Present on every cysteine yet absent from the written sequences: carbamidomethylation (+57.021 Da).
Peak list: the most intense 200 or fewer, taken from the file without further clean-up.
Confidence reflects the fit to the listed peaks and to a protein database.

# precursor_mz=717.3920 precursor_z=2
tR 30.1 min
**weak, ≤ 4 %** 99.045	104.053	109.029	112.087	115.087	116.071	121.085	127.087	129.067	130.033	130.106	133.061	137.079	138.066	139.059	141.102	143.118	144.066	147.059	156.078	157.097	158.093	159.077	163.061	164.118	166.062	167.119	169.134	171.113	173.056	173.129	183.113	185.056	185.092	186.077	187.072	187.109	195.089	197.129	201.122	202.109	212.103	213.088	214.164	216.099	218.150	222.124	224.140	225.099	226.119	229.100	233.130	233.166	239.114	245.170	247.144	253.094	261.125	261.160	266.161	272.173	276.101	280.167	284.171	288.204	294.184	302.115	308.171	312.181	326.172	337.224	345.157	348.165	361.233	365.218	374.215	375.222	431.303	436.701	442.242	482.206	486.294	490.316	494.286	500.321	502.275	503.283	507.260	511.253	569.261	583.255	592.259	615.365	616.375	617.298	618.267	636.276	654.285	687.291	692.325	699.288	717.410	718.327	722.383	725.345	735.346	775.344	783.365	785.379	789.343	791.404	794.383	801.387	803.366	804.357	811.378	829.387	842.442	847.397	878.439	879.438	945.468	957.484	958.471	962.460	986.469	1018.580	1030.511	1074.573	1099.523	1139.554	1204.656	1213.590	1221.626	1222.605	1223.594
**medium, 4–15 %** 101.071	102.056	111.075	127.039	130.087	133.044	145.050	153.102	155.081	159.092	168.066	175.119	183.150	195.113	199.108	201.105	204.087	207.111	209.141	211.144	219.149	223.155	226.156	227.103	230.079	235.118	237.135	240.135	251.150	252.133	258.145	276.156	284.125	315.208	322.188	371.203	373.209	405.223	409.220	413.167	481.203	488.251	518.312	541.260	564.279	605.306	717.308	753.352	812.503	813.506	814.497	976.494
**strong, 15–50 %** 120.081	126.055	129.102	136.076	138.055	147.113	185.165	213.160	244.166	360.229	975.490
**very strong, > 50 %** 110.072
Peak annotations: imm H = 110.072; imm H isotope = 111.075; imm F = 120.081; imm F isotope = 121.085; y1-H2O+ = 129.102; y1-NH3+ = 130.087; y1-H2O+ isotope = 130.106; imm Y = 136.076; imm Y isotope = 137.079; y1+ = 147.113; a2+ = 185.165; b2+ = 213.160; b2+ isotope = 214.164; y2-H2O+ = 266.161; y2+ = 284.171; b3+ = 360.229; b3+ isotope = 361.233; y3+ = 371.203; y4+ = 442.242; y9++ = 488.251; y5+ = 605.306; y7+ = 791.404; y8+ = 878.439; y8+ isotope = 879.438; y9-H2O+ = 957.484; y9-NH3+ = 958.471; y9+ = 975.490; y9+ isotope = 976.494; y11+ = 1221.626
Call: VLFVPSSVYASHK
Match confidence: almost certain
PTMs: none | Elemental formula: C68H104N16O18 | Theoretical neutral mass: 1432.7715 Da | Precursor mass error: -1.4 ppm | Explained intensity: 37% | Cleavages seen: 10 of 12 | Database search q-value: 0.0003 | Taxon: Trichuris suis | Measured neutral mass: 1432.769 Da

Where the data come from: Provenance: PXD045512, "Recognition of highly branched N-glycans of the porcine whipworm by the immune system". The sample derives from Trichuris suis. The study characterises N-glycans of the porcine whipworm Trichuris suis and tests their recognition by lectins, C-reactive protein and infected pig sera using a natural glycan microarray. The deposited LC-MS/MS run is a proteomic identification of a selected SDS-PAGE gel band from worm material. Proteins were proteolysed with trypsin. Analysis was carried out on Q Exactive.